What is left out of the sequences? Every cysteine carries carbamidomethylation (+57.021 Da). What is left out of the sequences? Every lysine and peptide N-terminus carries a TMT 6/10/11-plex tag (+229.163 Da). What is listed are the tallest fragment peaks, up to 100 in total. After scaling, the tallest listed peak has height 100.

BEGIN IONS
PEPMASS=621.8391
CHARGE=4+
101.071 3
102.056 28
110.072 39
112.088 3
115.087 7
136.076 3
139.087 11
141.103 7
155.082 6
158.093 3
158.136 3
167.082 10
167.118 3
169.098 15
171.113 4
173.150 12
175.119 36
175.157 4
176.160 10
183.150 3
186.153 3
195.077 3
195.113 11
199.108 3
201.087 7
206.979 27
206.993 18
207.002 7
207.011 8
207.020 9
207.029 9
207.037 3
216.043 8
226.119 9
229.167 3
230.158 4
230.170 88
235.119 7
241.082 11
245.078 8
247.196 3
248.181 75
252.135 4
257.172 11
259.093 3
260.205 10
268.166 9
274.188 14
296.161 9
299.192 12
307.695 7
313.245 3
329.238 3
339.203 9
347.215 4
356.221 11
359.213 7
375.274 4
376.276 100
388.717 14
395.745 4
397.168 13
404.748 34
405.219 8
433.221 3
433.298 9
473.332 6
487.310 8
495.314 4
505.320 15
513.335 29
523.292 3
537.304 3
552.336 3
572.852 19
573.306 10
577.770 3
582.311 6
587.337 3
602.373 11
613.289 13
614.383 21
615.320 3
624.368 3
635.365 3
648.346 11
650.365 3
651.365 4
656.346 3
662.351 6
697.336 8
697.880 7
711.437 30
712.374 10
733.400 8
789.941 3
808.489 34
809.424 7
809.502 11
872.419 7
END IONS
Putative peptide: RRGS[Phospho]MEQAPAVALPPTHK
Chance of being right: 0.99
Not ruled out: none close
Mods: phosphorylation on S4 | Molecular formula: C99[13C]8H181N30[15N]2O31PS | Mass error: +1.4 ppm | Protein match: RelA-associated inhibitor (PPP1R13L, Q8WUF5) | Protein's organism: Homo sapiens | Neutral mass: 2483.327 Da | Order not shown by the fragments: R1-Q7, P9-A10, V11-L13
Labelled peaks: 376.276: y1; 513.335: y2; 257.172: y2++; 614.383: y3; 307.695: y3++; 711.437: y4; 356.221: y4++; 808.489: y5; 404.748: y5++; 577.770: b7++; 613.289: b8++; 697.336: b10++; 347.215: y4-H2O++; 395.745: y5-H2O++; 572.852: y9-H2O++; 697.880: b11-H3PO4++; 733.400: b12-H3PO4++; 789.941: b13-H3PO4++; 268.166: int PAV; 296.161: int PPT; 339.203: int APAV; 433.221: int PPTH; 101.071: immonium Q; 102.056: immonium E; 110.072: immonium H; 112.088: immonium R-NH3; 230.170: cleaved tag; 809.502: y5 isotope

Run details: Derived from Homo sapiens. Sample details: strain: MCF-7; material: cells; mixed conditions: estrogen; estrogen plus rapamycin. Measurements were performed with Q Exactive as the instrument.